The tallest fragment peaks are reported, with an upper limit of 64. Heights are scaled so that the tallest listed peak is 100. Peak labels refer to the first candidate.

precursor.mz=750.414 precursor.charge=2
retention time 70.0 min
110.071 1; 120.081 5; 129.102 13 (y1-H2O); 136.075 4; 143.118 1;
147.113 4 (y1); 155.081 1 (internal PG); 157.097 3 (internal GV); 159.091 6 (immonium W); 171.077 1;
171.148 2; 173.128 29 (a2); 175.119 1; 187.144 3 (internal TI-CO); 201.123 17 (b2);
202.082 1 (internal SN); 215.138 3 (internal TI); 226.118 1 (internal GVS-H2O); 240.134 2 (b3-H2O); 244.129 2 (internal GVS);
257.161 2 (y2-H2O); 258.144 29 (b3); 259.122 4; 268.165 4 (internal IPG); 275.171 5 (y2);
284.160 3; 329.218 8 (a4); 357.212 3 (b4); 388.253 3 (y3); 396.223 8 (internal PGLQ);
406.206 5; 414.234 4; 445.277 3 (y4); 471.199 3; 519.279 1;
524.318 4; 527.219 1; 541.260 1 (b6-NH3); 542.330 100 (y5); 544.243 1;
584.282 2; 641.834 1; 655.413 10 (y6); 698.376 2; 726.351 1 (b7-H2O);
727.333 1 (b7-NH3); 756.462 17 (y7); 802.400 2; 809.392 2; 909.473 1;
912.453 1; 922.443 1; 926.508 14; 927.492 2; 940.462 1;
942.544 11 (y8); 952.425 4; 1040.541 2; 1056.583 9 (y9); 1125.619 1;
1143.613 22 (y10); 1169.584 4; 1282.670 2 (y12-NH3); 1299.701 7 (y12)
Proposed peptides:
* SIGVSNWTIPGLQK (confidence 99%)
PTMs: none | Elemental formula: C68H110N18O20 | Calculated monoisotopic mass: 1498.8144 Da | Backbone bonds with an ion: 12 of 13 | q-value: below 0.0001 | Protein's organism: Sordaria macrospora | Neutral mass: 1498.813 Da

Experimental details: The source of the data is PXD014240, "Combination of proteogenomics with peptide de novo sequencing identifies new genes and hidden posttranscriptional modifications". Sample organism: Sordaria macrospora. The sample: strain: R19027 (wild type); genotype: wild type; genome: PRJNA391581; material: mycelium; time: 7 days; medium: BMM liquid medium; method: trypsin digestion, pH 8. The protease here was trypsin.